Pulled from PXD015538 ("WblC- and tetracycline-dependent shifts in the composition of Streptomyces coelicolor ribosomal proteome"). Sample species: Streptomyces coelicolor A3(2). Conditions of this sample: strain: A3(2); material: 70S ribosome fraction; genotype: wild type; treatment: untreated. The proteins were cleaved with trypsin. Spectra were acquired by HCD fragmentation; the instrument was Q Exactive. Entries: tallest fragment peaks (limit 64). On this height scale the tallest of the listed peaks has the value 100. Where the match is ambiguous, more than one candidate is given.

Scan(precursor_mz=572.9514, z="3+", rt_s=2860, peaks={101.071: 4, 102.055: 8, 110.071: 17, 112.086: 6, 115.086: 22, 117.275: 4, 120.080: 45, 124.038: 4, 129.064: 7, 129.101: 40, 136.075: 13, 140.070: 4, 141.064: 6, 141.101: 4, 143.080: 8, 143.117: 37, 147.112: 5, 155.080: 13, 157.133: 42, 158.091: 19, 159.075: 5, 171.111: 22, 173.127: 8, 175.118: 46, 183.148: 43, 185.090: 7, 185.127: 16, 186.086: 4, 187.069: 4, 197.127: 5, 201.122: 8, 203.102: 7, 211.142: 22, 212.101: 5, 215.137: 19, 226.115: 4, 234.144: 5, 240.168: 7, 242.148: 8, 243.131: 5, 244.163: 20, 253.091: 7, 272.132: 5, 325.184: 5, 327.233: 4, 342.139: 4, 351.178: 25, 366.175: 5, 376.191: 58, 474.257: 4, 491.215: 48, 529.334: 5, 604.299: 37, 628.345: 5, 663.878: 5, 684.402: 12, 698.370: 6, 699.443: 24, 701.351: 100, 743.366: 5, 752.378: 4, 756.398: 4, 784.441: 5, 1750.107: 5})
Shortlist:
1) AALSTTM(+15.99)GPGIPLDSNR [good]
Modified residues: oxidation on M7; Chemical formula: C71H121N21O26S; Explained intensity: 40%; Bonds covered: 6 of 16; Protein match: Large ribosomal subunit protein uL1 (rplA, P48950); Position in protein: 212-228; Species: Streptomyces coelicolor; Measured neutral mass: 1715.832 Da
Ion assignments: immonium R-17 = 112.086, a2 = 115.086, b2 = 143.080, y1-17 = 158.091, y1 = 175.118, internal GPG = 212.101, y2-17 = 272.132, b4-18 = 325.184, y6^2 = 351.178, y3 = 376.191, y4 = 491.215, y5 = 604.299, y6 = 701.351